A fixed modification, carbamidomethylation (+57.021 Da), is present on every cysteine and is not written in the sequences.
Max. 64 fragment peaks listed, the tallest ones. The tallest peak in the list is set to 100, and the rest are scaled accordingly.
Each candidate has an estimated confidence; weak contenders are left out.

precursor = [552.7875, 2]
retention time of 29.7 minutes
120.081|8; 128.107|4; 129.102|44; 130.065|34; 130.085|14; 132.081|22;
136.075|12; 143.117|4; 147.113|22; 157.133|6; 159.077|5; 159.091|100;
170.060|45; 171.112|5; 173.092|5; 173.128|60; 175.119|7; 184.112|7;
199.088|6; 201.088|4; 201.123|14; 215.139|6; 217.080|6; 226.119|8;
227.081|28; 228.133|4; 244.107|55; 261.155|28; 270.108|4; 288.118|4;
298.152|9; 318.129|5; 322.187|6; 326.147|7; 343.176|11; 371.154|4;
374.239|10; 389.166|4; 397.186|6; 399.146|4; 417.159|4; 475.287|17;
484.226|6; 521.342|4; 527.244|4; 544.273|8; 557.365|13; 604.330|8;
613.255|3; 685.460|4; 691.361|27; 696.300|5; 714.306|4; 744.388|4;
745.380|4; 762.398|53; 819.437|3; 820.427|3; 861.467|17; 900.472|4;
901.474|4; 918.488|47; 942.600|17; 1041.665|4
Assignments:
147.113  y1 +K
261.155  y2 +N
374.239  y3 +L
475.287  y4 +T
604.330  y5 +E
691.361  y6 +S
762.398  y7 +A
861.467  y8 +V
918.488  y9 +G
244.107  b2 +WG
343.176  b3 +V
129.102  y1-H2O
130.085  y1-NH3
744.388  y7-H2O
900.472  y9-H2O
544.273  prec-NH3(2+)
143.117  int. VA-CO
159.077  int. AS
171.112  int. VA
215.139  int. TL
217.080  int. SE
228.133  int. LN
270.108  int. ASE-H2O
288.118  int. ASE
318.129  int. SET
389.166  int. ASET
159.091  immonium W
901.474  y9-H2O iso1
Leading candidate: WGVASETLNK - 99%
Mods: none
Calculated mass: 1103.5611 Da
Precursor error: -0.6 ppm
Matched intensity: 57%
Bonds covered: 9 of 9
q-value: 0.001
Stretches of unproven order: none

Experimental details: Digested with trypsin. The instrument in this experiment was Q Exactive HF; ions were fragmented by HCD.